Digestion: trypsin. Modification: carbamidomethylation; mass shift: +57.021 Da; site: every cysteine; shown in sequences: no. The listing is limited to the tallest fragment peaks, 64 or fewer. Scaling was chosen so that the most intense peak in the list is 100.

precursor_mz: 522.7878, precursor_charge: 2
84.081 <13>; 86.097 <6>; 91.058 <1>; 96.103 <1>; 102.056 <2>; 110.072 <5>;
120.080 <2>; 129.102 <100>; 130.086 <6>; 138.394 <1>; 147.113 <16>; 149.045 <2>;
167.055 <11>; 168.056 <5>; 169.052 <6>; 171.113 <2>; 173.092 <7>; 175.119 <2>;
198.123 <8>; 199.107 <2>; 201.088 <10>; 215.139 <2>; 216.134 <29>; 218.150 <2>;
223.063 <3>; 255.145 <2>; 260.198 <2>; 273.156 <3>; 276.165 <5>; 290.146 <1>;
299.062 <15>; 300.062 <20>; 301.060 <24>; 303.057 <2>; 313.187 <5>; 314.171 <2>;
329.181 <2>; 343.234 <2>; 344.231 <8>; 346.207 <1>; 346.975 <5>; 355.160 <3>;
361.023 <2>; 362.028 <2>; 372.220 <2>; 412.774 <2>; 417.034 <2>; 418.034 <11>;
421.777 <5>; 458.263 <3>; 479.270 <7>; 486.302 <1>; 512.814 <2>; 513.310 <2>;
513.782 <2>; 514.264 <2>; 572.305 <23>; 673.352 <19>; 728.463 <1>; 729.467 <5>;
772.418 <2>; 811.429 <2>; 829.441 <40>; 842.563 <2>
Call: SKGVTPEQAK
Reliability: 0.99
Theoretical neutral mass: 1043.5611 Da | Bonds covered: 8 of 9 | Residues whose order the peaks leave open: P6-E7
Annotation:
imm(K-NH3): 84.08
imm(E): 102.06
y1-H2O: 129.10
y1-NH3: 130.09
y1: 147.11
b2-H2O: 198.12
b2-NH3: 199.11
b2: 216.13
y2: 218.15
b3-H2O: 255.15
b3: 273.16
y3-NH3: 329.18
a4: 344.23
y3: 346.21
int. PEQ: 355.16
b4: 372.22
y9++: 479.27
precursor-H2O++: 513.78
y5: 572.31
y6: 673.35
y7: 772.42
y8-H2O: 811.43
y8: 829.44